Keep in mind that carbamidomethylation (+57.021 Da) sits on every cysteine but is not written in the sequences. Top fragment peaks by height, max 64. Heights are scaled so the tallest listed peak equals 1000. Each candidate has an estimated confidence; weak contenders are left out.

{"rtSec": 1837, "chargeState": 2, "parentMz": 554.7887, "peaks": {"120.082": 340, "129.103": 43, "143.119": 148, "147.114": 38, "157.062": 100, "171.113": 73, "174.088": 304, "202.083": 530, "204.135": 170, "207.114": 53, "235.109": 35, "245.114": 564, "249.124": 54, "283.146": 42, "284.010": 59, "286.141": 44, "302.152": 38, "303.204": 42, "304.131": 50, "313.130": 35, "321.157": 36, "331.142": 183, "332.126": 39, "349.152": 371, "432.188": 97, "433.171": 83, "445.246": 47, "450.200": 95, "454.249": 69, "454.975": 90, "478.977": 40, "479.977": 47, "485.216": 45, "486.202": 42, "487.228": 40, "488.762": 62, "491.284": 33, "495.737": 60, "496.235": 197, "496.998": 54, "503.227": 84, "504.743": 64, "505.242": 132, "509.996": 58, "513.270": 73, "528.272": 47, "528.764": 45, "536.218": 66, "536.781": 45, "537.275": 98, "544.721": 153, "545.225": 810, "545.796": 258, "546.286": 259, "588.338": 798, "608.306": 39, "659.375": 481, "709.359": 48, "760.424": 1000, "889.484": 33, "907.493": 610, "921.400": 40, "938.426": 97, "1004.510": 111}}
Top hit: NSFTAPSTVGK (confident, 99%)
Matched intensity: 58% | Backbone bonds with an ion: 8 of 10 | Protein: Poly(A)-specific ribonuclease PARN (PARN, O95453) | Position in protein: 556-566 | Species: Homo sapiens | Measured neutral mass: 1107.563 Da | Residues the ladder does not order: N1-S2, S7-T8
Peak annotations:
mz,ion
120.082,immonium F
129.103,y1-18
147.114,y1
174.088,a2
202.083,b2
204.135,y2
207.114,int. SF-28
235.109,int. SF
249.124,int. FT
286.141,int. PST
303.204,y3
321.157,a3
331.142,b3-18
332.126,b3-17
349.152,b3
432.188,b4-18
433.171,b4-17
445.246,y9-18^2
450.200,b4
454.249,y9^2
488.762,y10-18^2
491.284,y5
503.227,b5-18
588.338,y6
659.375,y7
760.424,y8
889.484,y9-18
907.493,y9

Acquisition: The sample was sourced from Homo sapiens. Frag. method: HCD.